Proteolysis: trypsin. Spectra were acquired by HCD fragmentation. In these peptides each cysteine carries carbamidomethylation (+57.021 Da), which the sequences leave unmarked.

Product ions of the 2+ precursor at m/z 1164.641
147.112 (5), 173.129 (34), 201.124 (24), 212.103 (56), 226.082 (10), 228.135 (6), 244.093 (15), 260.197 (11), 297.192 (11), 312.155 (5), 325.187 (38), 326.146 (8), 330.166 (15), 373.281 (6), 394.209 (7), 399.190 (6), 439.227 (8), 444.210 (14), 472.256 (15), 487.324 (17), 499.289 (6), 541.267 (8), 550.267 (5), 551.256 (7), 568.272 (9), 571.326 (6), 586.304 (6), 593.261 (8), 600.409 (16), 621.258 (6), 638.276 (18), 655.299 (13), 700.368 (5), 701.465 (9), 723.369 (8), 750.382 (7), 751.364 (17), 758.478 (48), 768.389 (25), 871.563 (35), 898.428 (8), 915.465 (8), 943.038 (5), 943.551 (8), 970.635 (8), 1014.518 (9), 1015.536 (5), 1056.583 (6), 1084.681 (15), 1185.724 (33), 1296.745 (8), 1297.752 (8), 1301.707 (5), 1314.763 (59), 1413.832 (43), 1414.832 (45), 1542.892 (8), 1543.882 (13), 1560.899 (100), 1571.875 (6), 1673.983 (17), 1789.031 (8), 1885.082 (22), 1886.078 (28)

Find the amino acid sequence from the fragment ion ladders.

Converting the precursor at m/z 1164.641 (2+) to neutral mass gives 2327.267 Da.

y fragments, read from the C-terminus, starting with one water and one proton (19.018):
y1 147.112: +128.094 = K
y2 260.197: +113.085 = L/I
y3 373.281: +113.084 = L/I
y4 487.324: +114.043 = N
y5 600.409: +113.085 = L/I
y7 758.478: +158.069 = a gap, perhaps A + S, or G + T
y8 871.563: +113.085 = L/I
y9 970.635: +99.072 = V
y10 1084.681: +114.046 = N
y11 1185.724: +101.043 = T
y12 1314.763: +129.039 = E
y13 1413.832: +99.069 = V
y14 1560.899: +147.067 = F
y15 1673.983: +113.084 = L/I
y17 1885.082: +211.099 = a gap, perhaps N + P
Delta mass, final y ion to intact peptide (MH+): 443.19 = an unresolved gap

b series, read from the N-terminus, starting from a proton (1.007):
b2 201.124: +200.117 = a gap, perhaps L/I + S, or T + V
b3 330.166: +129.042 = E
b4 444.210: +114.044 = N
b5 541.267: +97.057 = P
b6 655.299: +114.032 = N
b7 768.389: +113.090 = L/I
b8 915.465: +147.076 = F
b9 1014.518: +99.053 = V

That gives <gap 200.117>ENPNLFVETNVL<gap 158.069>LNLLK; these steps do not settle the rest. Mass does not tell L from I, so L stands for either.

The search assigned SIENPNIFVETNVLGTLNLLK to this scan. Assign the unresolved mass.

- SI: calculated 200.116, observed 200.117
- GT: calculated 158.069, observed 158.069
Peptide mass: 2327.274 Da (calculated).

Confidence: 99%
Annotation: 147.112 (y_1) | 173.129 (a_2) | 201.124 (b_2) | 212.103 (int NP) | 226.082 (int EN-H2O) | 228.135 (int NI) | 244.093 (int EN) | 260.197 (y_2) | 312.155 (b_3-H2O) | 325.187 (int PNI) | 326.146 (int NPN) | 330.166 (b_3) | 373.281 (y_3) | 439.227 (int NPNI) | 444.210 (b_4) | 472.256 (int PNIF) | 487.324 (y_4) | 541.267 (b_5) | 571.326 (int PNIFV) | 600.409 (y_5) | 638.276 (b_6-NH3) | 655.299 (b_6) | 700.368 (int PNIFVE) | 750.382 (b_7-H2O) | 751.364 (b_7-NH3) | 758.478 (y_7) | 768.389 (b_7) | 871.563 (y_8) | 898.428 (b_8-NH3) | 915.465 (b_8) | 943.038 (y_17++) | 970.635 (y_9) | 1014.518 (b_9) | 1084.681 (y_10) | 1185.724 (y_11) | 1296.745 (y_12-H2O) | 1297.752 (y_12-H2O isotope) | 1314.763 (y_12) | 1413.832 (y_13) | 1414.832 (y_13 isotope) | 1542.892 (y_14-H2O) | 1543.882 (y_14-NH3) | 1560.899 (y_14) | 1673.983 (y_15) | 1885.082 (y_17) | 1886.078 (y_17 isotope)